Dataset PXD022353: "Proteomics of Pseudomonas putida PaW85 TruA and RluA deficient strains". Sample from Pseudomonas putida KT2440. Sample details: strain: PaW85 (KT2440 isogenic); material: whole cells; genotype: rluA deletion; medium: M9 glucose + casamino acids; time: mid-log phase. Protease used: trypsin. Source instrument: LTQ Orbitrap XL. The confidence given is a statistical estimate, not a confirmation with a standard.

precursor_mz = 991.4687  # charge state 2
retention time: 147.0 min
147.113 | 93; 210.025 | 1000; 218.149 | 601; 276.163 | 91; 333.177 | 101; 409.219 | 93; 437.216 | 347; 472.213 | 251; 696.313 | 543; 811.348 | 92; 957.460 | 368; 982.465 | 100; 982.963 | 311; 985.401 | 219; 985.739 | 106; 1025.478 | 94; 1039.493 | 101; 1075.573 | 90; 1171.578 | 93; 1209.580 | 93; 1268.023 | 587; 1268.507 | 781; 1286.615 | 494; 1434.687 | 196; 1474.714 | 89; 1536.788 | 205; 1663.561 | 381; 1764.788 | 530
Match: RAEDEGSLVTLDFSEDAK [90%]
Modifications: none
Error: -2.4 ppm
Bonds covered: 7 of 17
Protein: Uncharacterized protein (PP_2141, Q88KZ7)
Position in protein: 20-37
Precursor neutral mass: 1980.923 Da
Residues whose order the peaks leave open: R1-D4, E5-V9, T10-L11, F13-E15
Peak identities: y1 147.113 | y2 218.149 | y3 333.177 | b4 472.213 | y6 696.313 | y7 811.348 | b9 957.460 | parent-H2O^2 982.465 | parent-NH3^2 982.963 | y9 1025.478 | b11 1171.578 | b12 1286.615 | b16 1764.788